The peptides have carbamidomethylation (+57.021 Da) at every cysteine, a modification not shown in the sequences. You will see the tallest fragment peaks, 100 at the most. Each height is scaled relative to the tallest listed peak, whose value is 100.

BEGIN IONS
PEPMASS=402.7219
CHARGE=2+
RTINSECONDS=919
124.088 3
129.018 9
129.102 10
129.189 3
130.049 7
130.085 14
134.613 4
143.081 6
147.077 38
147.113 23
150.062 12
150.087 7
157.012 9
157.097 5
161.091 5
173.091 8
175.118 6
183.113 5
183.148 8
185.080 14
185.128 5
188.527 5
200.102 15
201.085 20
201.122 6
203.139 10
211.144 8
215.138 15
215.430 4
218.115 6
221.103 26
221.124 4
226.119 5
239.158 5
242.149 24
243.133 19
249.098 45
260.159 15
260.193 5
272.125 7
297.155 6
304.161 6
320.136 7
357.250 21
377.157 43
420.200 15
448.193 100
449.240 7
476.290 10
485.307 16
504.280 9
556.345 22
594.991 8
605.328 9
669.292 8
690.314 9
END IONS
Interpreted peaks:
y1 +K: 147.113
y2 +I: 260.193
y3 +P: 357.250
y5 +GA: 485.307
y6 +A: 556.345
b2 +[Gln->pyro-Glu]-QH: 249.098
b3 +A: 320.136
b4 +G: 377.157
b5 +A: 448.193
y1-H2O: 129.102
y1-NH3: 130.085
a2: 221.103
a5: 420.200
int(PI-CO): 183.148
int(AGA): 200.102
int(PI): 211.144
int(GAP): 226.119
int(AGAP): 297.155
Shortlist:
#1 [Gln->pyro-Glu]-QHAGAPIK (99%)
Mods: cyclisation to pyroglutamate on the N-terminus
Monoisotopic mass: 803.4290 Da
Precursor mass error: +0.3 ppm
Matched intensity: 52%
Bonds covered: 6 of 7
Organism: Schaalia odontolytica
Neutral mass: 803.429 Da

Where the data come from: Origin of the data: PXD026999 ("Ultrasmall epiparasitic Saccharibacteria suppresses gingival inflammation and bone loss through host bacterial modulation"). Origin (species): Schaalia odontolytica. Sample conditions: material: cell wall; medium: brain heart infusion (BHI) broth; time: 24 h growth; extract: mutanolysin-released cell wall proteins. Proteolysis was carried out with trypsin. Run on Orbitrap Fusion.